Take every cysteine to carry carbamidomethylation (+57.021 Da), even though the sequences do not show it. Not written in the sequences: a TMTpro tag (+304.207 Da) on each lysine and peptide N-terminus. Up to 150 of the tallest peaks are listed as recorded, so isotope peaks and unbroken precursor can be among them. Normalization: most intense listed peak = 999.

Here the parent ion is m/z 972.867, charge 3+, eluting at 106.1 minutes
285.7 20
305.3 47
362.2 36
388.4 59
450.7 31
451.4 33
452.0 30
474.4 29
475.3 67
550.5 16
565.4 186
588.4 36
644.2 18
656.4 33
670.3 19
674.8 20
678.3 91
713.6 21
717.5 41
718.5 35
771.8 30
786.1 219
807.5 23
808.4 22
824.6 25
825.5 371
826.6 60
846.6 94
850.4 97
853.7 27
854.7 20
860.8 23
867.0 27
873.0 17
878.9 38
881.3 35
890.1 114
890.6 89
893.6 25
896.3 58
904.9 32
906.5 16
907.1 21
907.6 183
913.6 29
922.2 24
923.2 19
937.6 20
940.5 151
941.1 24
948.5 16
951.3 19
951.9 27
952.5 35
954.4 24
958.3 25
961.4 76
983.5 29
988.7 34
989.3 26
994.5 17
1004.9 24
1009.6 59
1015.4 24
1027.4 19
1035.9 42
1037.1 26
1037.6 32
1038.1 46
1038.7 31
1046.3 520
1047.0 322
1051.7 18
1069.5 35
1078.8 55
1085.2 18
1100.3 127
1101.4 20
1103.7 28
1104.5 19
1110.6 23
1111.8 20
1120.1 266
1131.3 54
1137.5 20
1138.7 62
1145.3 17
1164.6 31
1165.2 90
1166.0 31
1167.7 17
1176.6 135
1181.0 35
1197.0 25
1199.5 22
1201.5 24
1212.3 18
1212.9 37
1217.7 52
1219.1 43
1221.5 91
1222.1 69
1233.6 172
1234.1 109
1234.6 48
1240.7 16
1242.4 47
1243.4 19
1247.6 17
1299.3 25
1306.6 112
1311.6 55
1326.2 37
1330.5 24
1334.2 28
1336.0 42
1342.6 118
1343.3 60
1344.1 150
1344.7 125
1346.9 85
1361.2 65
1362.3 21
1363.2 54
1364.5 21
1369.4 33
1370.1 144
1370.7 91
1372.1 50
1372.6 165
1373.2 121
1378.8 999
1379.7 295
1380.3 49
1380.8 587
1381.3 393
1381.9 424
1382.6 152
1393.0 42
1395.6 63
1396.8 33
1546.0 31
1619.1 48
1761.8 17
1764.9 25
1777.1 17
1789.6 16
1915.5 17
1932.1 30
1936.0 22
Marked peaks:
mz,ion
451.4,y1
565.4,y2
678.3,y3
825.5,y4
940.5,y5
1103.7,y6
1217.7,y7
1346.9,y8
890.1,y9++
1100.3,y12++
1165.2,y13++
1221.5,y14++
362.2,b1
475.3,b2
588.4,b3
717.5,b4
846.6,b5
1009.6,b6
1138.7,b7
786.1,b8++
850.4,b9++
907.6,b10++
989.3,b11++
1046.3,b12++
1120.1,b13++
1176.6,b14++
1233.6,b15++
807.5,y4-H2O
826.6,y4 M+1
1104.5,y6 M+1
Call: GILEEYEKENYDFLNK
ID confidence: 99%
Chemical formula: C115[13C]21H209N23[15N]6O40
Calculated mass: 2915.5738 Da
Backbone bonds with an ion: 15 of 15
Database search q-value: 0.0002
From protein: Regulator of G-protein signaling 9 (Rgs9, O54828)
Protein's organism: Mus musculus
Neutral mass: 2915.579 Da

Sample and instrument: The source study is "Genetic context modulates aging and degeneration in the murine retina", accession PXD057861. Sampled organism(s): Mus musculus. Proteomics part of a multi-omics study of retinal aging across nine genetically diverse mouse strains (C57BL/6J, 129S1/SvImJ, NZO/HlLtJ, WSB/EiJ, CAST/EiJ, PWK/PhJ, NOD/ShiLtJ, A/J, BALB/cJ) at 4, 12 and 18+ months in both sexes. Retinal samples were randomized into TMTpro 16-plex multiplexes with a pooled carrier channel, so each run mixes strains and ages. Conditions of this sample: material: retina; mixed conditions: nine mouse strains at 4, 12 and 18 months, both sexes, plus pooled carrier channel. The sample was digested using trypsin. These are CID spectra acquired on Orbitrap Eclipse. Fragments were measured at unit resolution, so match them within 0.5 m/z.